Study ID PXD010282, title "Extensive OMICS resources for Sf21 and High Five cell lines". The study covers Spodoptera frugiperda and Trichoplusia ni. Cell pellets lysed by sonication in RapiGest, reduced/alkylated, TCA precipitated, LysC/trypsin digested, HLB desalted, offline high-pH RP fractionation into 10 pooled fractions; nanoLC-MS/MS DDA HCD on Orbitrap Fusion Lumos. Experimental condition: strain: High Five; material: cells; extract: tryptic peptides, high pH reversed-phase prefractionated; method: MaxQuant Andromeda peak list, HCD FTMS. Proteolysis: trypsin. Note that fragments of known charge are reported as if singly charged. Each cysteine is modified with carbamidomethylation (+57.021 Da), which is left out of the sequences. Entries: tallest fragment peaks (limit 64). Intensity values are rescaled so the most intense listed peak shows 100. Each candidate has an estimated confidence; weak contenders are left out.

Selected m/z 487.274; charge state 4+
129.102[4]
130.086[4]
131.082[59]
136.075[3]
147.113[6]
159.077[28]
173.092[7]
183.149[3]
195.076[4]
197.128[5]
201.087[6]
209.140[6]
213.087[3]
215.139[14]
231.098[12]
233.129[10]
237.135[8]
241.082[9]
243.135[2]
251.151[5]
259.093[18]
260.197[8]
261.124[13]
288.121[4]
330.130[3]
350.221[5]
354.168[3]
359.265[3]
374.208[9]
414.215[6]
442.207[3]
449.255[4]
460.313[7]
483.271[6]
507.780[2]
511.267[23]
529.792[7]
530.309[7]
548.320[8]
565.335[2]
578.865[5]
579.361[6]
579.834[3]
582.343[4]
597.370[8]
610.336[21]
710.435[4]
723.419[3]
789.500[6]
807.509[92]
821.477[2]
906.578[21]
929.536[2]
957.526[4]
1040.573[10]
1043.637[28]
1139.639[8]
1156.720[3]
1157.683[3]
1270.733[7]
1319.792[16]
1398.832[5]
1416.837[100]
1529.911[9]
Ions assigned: 147.113 is y1, 260.197 is y2, 359.265 is y3, 460.313 is y4, 597.370 is y5, 807.509 is y7, 906.578 is y8, 1043.637 is y9, 1156.720 is y10, 578.865 is y10++, 1319.792 is y11, 1416.837 is y12, 1529.911 is y13, 159.077 is b2, 288.121 is b3, 129.102 is y1-H2O, 130.086 is y1-NH3, 579.361 is y5-H2O, 789.500 is y7-H2O, 1398.832 is y12-H2O, 821.477 is y14-NH3++, 131.082 is a2, 173.092 is int(AE-CO), 197.128 is int(VP), 201.087 is int(AE), 209.140 is int(HV-CO), 215.139 is int(EL-CO), 231.098 is int(EE-CO), 233.129 is int(PY-CO), 237.135 is int(HV), 241.082 is int(EE-H2O), 243.135 is int(EL), 251.151 is int(LH), 259.093 is int(EE), 261.124 is int(PY), 330.130 is int(AEE), 350.221 is int(LHV), 374.208 is int(LPY), 414.215 is int(YLH), 511.267 is int(PYLH), 548.320 is int(PLHTV), 610.336 is int(PYLHV), 136.075 is imm(Y)
Peptide candidates:
#1 SAEELPYLHVPLHTVIK (prob. 99%)
Elemental formula: C91H144N22O25 | Cleavages seen: 14 of 16 | Order not fixed by the main ion series: S1-A2, P11-L12